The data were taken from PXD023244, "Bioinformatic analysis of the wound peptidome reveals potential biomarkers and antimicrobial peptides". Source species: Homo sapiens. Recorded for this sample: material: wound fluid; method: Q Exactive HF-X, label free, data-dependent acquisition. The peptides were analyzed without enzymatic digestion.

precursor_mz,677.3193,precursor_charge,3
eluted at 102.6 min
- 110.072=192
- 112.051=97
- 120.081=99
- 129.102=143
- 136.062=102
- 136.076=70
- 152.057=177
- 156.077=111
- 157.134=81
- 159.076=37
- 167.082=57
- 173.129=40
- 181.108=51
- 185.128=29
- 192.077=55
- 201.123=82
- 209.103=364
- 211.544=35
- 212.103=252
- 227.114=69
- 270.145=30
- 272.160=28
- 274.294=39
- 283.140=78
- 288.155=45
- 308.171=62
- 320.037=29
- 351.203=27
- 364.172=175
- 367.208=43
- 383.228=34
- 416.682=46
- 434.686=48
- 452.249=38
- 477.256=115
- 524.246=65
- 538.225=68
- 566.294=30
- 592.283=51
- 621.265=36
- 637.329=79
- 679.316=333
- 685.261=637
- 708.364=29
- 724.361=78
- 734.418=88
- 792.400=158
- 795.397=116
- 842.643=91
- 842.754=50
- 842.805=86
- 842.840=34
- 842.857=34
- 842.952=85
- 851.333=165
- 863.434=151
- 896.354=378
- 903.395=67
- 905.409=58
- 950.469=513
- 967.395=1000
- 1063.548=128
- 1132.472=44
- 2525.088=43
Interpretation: AHVDDM[Oxidation]PNALSALSDLHAH (near certain)
PTMs: oxidation on M6; Molecular formula: C85H132N26O30S; Mass error: +1.8 ppm; Matched intensity: 69%; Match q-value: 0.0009; Protein match: Hemoglobin subunit alpha (HBA1, P69905); Position in protein: 72-90; Organism: Homo sapiens; Precursor neutral mass: 2028.936 Da
Annotated peaks: {"110.072": "Imm-H", "156.077": "y1", "157.134": "int AL-CO", "159.076": "int SA", "173.129": "int LS-CO", "181.108": "a2", "185.128": "int AL", "201.123": "int LS", "209.103": "b2", "212.103": "b4(2+)", "227.114": "y2", "272.160": "int ALS", "283.140": "int PNA", "308.171": "b3", "364.172": "y3", "477.256": "y4", "538.225": "b5", "592.283": "y5", "621.265": "b6-CH4SO", "679.316": "y6", "685.261": "b6", "792.400": "y7", "863.434": "y8", "896.354": "b8", "903.395": "b9-CH4SO", "950.469": "y9", "967.395": "b9", "1063.548": "y10"}